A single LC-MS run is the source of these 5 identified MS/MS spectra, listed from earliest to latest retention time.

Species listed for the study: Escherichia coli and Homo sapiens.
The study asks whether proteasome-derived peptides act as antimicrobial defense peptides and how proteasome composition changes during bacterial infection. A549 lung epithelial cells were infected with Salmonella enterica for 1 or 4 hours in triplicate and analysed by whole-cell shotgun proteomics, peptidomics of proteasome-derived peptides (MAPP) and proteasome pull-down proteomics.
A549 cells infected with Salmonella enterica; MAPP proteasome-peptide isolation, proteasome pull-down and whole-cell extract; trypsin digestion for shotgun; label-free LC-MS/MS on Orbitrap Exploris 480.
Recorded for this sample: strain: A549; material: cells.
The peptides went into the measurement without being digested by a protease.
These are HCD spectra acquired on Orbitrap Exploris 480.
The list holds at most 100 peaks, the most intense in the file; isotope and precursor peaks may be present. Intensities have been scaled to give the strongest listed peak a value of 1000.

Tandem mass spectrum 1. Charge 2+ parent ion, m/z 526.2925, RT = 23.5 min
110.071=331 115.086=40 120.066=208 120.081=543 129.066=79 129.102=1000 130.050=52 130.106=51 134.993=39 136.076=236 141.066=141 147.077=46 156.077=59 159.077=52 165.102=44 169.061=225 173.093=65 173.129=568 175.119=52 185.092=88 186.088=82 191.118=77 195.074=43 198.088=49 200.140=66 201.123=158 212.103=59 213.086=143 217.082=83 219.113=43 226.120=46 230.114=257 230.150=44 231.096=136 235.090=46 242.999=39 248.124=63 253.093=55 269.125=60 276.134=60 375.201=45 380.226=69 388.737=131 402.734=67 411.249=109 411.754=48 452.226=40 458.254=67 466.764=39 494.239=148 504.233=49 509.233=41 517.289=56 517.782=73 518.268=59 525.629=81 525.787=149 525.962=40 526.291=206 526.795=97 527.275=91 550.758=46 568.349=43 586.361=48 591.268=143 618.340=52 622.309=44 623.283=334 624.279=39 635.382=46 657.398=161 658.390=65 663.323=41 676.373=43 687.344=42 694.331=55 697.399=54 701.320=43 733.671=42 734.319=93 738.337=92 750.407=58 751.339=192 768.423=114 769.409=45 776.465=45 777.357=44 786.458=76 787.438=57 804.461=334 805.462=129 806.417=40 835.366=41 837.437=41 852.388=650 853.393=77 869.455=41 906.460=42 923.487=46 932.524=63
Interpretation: KTKVEAFQT 99%
Matched intensity: 27% | Bond coverage: 6 of 8 | Species: Homo sapiens | Precursor neutral mass: 1050.570 Da
Peak assignments: y1 = 120.07 | imm(F) = 120.08 | y2-H2O = 230.11 | b2 = 230.15 | y2-NH3 = 231.10 | y2 = 248.12 | b7++ = 402.73 | b8-NH3++ = 458.25 | b8++ = 466.76 | precursor-H2O++ = 517.29 | precursor-NH3++ = 517.78 | precursor++ = 526.29 | precursor++ M+1 = 526.80 | b5-H2O = 568.35 | b5 = 586.36 | b6 = 657.40 | a7 = 776.47 | b7-H2O = 786.46 | b7-NH3 = 787.44 | b7 = 804.46 | b7 M+1 = 805.46 | y8-NH3 = 906.46 | y8 = 923.49 | b8 = 932.52
Probably co-isolated: SITQETMSR (2+), giving y1 = 175.12 | b2 = 201.12 | y4 = 494.24 | y5 = 623.28 | y6 = 751.34 | y7 = 852.39

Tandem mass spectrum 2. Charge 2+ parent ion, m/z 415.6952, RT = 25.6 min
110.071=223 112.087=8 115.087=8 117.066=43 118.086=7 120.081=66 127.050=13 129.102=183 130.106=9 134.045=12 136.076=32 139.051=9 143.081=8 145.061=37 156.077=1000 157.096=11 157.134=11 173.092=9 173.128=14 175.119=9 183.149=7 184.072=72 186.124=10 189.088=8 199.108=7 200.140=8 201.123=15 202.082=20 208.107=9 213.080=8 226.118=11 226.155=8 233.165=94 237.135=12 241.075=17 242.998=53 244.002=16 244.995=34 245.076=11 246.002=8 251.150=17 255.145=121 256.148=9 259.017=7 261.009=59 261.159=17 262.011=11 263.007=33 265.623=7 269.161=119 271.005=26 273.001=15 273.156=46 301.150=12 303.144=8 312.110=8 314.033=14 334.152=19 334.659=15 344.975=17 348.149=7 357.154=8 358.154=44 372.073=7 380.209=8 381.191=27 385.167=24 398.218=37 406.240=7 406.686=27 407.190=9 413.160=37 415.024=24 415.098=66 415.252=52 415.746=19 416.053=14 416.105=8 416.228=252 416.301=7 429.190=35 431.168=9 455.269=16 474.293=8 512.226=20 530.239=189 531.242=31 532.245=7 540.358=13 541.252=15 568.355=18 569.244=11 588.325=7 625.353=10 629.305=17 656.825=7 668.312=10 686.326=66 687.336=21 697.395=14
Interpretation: GSGVTACHV 99%
Matched intensity: 30% | Bond coverage: 7 of 8 | Species: Homo sapiens | Precursor neutral mass: 829.376 Da
Peak assignments: imm(H) = 110.07 | a2 = 117.07 | y1 = 118.09 | b2-H2O = 127.05 | b2 = 145.06 | b3-H2O = 184.07 | b3 = 202.08 | y2-H2O = 237.14 | y2 = 255.15 | y2 M+1 = 256.15 | y5++ = 265.62 | a4 = 273.16 | b4 = 301.15 | internal ACH = 312.11 | y7-H2O++ = 334.66 | b8-H2O++ = 348.15 | b8++ = 357.15 | y3 = 358.15 | precursor-H2O++ = 406.69 | precursor-H2O++ M+1 = 407.19 | internal TACH = 413.16 | y4 = 429.19 | y5-H2O = 512.23 | y5 = 530.24 | y5 M+1 = 531.24 | y5 M+2 = 532.25 | y6 = 629.31 | y7-H2O = 668.31 | y7 = 686.33 | y7 M+1 = 687.34

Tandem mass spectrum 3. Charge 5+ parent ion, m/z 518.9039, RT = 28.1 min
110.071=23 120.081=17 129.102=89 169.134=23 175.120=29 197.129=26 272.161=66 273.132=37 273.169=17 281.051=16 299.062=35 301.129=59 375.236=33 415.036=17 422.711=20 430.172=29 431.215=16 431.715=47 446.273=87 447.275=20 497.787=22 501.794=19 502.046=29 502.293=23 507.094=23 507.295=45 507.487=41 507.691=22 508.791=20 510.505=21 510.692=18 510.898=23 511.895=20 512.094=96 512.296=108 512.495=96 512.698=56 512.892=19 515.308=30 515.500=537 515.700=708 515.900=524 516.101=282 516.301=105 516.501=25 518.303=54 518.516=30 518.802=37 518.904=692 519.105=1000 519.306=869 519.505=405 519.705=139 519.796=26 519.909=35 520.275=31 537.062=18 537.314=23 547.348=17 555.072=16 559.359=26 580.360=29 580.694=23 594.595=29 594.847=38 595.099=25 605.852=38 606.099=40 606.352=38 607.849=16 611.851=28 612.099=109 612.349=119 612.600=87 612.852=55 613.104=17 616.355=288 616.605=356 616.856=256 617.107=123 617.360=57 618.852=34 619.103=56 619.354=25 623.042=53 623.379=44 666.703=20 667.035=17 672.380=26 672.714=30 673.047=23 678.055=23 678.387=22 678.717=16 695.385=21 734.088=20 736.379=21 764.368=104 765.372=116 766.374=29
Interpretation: KSGRSAHQVARYRPRAPIIAVTR 90%
Matched intensity: 58% | Bond coverage: 7 of 22 | Species: Homo sapiens | Precursor neutral mass: 2589.483 Da
Peak assignments: imm(H) = 110.07 | y1 = 175.12 | y3 = 375.24 | y4 = 446.27 | y4 M+1 = 447.28 | precursor-H2O^5 = 515.31 | precursor-NH3^5 = 515.50 | precursor-NH3^5 M+1 = 515.70 | precursor-NH3^5 M+2 = 515.90 | precursor-NH3^5 M+3 = 516.10 | precursor^5 = 518.90 | precursor^5 M+1 = 519.11 | precursor^5 M+2 = 519.31 | precursor^5 M+3 = 519.51 | y10++ = 547.35 | y5 = 559.36 | y15+++ = 580.36 | y15+++ M+1 = 580.69 | y16+++ = 623.04 | y16+++ M+1 = 623.38 | b18+++ = 678.06 | b18+++ M+1 = 678.39 | b18+++ M+2 = 678.72

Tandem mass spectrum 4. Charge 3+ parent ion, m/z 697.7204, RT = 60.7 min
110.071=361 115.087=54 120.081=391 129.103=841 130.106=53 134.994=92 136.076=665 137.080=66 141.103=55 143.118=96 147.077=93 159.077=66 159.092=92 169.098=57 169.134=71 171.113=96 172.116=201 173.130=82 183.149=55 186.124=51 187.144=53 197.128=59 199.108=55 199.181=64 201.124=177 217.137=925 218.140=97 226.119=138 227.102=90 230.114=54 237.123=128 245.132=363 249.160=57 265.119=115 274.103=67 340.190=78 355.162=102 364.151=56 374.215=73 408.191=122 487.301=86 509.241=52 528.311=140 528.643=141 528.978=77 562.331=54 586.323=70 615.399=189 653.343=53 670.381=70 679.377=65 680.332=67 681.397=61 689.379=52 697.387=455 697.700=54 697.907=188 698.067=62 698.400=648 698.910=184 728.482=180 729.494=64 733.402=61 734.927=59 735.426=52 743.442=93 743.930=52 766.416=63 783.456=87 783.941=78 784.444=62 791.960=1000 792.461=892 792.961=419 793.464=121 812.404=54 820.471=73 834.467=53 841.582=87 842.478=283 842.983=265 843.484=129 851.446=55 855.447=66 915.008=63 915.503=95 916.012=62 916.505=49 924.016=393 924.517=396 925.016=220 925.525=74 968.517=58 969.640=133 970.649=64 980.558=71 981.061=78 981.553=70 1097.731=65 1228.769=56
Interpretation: MLYTPQEMKQIIKIRAQ 99%
Matched intensity: 56% | Bond coverage: 13 of 16 | Species: Homo sapiens | Precursor neutral mass: 2090.139 Da
Peak assignments: imm(Y) = 136.08 | imm(Y) M+1 = 137.08 | y1 = 147.08 | internal TP-CO = 171.11 | internal TP = 199.11 | a2 = 217.14 | a2 M+1 = 218.14 | internal PQ = 226.12 | internal YT-CO = 237.12 | b2 = 245.13 | internal YT = 265.12 | internal PQE = 355.16 | y3 = 374.22 | b3 = 408.19 | y4 = 487.30 | b4 = 509.24 | y5 = 615.40 | y6 = 728.48 | y12-NH3++ = 734.93 | y12-NH3++ M+1 = 735.43 | y12++ = 743.44 | y13-NH3++ = 783.46 | y13++ = 791.96 | y13++ M+1 = 792.46 | y13++ M+2 = 792.96 | y13++ M+3 = 793.46 | y14++ = 842.48 | y14++ M+1 = 842.98 | y14++ M+2 = 843.48 | y15-H2O++ = 915.01 | y15-NH3++ = 915.50 | y15-NH3++ M+1 = 916.01 | y15++ = 924.02 | y15++ M+1 = 924.52 | y15++ M+2 = 925.02 | y15++ M+3 = 925.53 | y8 = 969.64 | y8 M+1 = 970.65 | y16++ = 980.56 | y16++ M+1 = 981.06 | y9 = 1097.73 | y10 = 1228.77

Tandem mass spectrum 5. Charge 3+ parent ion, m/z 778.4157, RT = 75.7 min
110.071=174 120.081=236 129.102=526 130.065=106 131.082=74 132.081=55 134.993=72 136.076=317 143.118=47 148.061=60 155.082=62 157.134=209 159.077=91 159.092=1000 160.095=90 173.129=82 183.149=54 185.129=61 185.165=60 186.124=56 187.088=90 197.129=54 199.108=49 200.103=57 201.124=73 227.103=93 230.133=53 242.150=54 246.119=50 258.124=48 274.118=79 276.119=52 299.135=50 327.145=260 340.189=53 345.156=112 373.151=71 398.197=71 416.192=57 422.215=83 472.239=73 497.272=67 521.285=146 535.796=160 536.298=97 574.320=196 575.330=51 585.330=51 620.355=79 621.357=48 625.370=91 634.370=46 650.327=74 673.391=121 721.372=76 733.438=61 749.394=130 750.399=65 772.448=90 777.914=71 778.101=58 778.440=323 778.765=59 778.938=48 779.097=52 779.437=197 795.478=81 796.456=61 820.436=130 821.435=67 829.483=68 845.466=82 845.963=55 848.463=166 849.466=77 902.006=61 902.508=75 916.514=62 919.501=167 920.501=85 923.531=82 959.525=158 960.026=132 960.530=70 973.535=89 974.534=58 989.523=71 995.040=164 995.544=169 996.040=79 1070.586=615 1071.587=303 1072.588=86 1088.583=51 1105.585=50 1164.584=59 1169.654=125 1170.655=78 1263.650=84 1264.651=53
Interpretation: ASWADLVNAHVVPGSGVVKGLQE 99%
Matched intensity: 53% | Bond coverage: 15 of 22 | Species: Homo sapiens | Precursor neutral mass: 2332.225 Da
Peak assignments: imm(H) = 110.07 | a2 = 131.08 | y1 = 148.06 | internal PG = 155.08 | b2 = 159.08 | imm(W) = 159.09 | imm(W) M+1 = 160.10 | internal KG = 186.12 | internal VP = 197.13 | internal LQ = 242.15 | internal WA = 258.12 | internal SW = 274.12 | y2 = 276.12 | internal PGSG = 299.14 | b3-H2O = 327.15 | b3 = 345.16 | internal WAD = 373.15 | b4 = 416.19 | internal VNAH = 422.22 | internal PGSGVV = 497.27 | y11++ = 535.80 | y11++ M+1 = 536.30 | y5 = 574.32 | y12++ = 585.33 | y6 = 673.39 | y7 = 772.45 | y8 = 829.48 | y17++ = 845.47 | y17++ M+1 = 845.96 | y18++ = 902.01 | y18++ M+1 = 902.51 | y9 = 916.51 | y19++ = 959.53 | y19++ M+1 = 960.03 | y19++ M+2 = 960.53 | y10 = 973.54 | y10 M+1 = 974.53 | y20++ = 995.04 | y20++ M+1 = 995.54 | y20++ M+2 = 996.04 | y11 = 1070.59 | y11 M+1 = 1071.59 | y11 M+2 = 1072.59 | b11 = 1164.58 | y12 = 1169.65 | y12 M+1 = 1170.66 | b12 = 1263.65 | b12 M+1 = 1264.65